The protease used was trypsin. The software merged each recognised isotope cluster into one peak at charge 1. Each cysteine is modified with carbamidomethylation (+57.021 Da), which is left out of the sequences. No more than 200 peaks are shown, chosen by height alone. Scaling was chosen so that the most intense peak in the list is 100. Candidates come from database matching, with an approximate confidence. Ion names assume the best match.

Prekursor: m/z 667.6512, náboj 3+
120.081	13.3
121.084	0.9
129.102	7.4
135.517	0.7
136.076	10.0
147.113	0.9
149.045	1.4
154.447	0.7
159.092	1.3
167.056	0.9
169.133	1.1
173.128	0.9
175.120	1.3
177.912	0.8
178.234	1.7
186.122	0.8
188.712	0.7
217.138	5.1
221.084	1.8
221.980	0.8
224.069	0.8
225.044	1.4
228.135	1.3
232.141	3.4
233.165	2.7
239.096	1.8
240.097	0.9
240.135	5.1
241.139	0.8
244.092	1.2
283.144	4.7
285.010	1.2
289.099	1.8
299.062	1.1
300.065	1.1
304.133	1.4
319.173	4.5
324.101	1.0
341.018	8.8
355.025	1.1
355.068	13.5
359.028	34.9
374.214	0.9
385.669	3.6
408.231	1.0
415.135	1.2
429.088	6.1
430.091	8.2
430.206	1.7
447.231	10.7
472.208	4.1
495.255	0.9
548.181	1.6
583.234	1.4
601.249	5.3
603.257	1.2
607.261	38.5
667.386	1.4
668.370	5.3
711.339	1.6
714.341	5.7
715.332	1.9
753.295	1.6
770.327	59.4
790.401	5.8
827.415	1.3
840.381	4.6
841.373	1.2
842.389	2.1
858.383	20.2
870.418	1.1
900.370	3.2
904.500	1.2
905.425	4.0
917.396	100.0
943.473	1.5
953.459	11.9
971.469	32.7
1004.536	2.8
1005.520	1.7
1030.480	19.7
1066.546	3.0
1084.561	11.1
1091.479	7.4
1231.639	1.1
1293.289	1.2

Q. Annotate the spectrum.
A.
- 175.120: y1 +R
- 232.141: y2 +G
- 319.173: y3 +S
- 447.231: y4 +Q
- 607.261: y5 +C
- 304.133: y5++
- 770.327: y6 +Y
- 385.669: y6++
- 917.396: y7 +F
- 1030.480: y8 +I
- 858.383: b8
- 971.469: b9 +L
- 1084.561: b10 +I
- 430.206: y4-NH3
- 753.295: y6-NH3
- 900.370: y7-NH3
- 240.135: b2-H2O
- 408.231: b4-H2O
- 495.255: b5-H2O
- 711.339: b7-H2O
- 840.381: b8-H2O
- 953.459: b9-H2O
- 1066.546: b10-H2O
- 943.473: a9
- 289.099: internal-CQ
- 324.101: internal-YC
- 472.208: internal-PASTD
- 601.249: internal-PASTDE
- 120.081: imm F
- 136.076: imm Y
- 121.084: imm F M+1
- 241.139: b2-H2O M+1

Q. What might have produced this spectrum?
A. EKPASTDELIFYCQSGR
Posterior probability: 99%
Lower-ranked matches: -

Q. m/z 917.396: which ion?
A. m/z 917.396 is identified as y7, representing the last 7 residues (FYCQSGR), charge 1+.

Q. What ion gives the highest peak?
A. The peak at m/z 917.396 is y7: the last 7 residues (FYCQSGR), charge 1+.